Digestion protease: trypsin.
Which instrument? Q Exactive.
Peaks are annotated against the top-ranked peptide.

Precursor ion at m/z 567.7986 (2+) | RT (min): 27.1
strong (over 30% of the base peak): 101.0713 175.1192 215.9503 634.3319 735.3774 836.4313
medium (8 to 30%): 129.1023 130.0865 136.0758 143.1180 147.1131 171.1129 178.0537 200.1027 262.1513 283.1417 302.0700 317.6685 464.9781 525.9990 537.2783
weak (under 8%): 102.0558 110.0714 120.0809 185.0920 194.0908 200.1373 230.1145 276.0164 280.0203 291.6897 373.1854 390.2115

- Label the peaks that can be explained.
  y1 +R = 175.1192, y3 +NT = 390.2115, y4 +F = 537.2783, y5 +P = 634.3319, y5^2 = 317.6685, y6 +T = 735.3774, y7 +T = 836.4313, b2 +VA = 171.1129, y3-NH3 = 373.1854, a2 = 143.1180, int(AQ) = 200.1027, int(QT) = 230.1145, imm. Q = 101.0713, imm. F = 120.0809

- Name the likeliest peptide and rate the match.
  VAQTTPFNTR (99%)

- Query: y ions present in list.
  y1, y3, y4, y5, y6 and y7.

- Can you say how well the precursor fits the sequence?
  The error is -0.2 ppm, given a calculated m/z of 567.7987.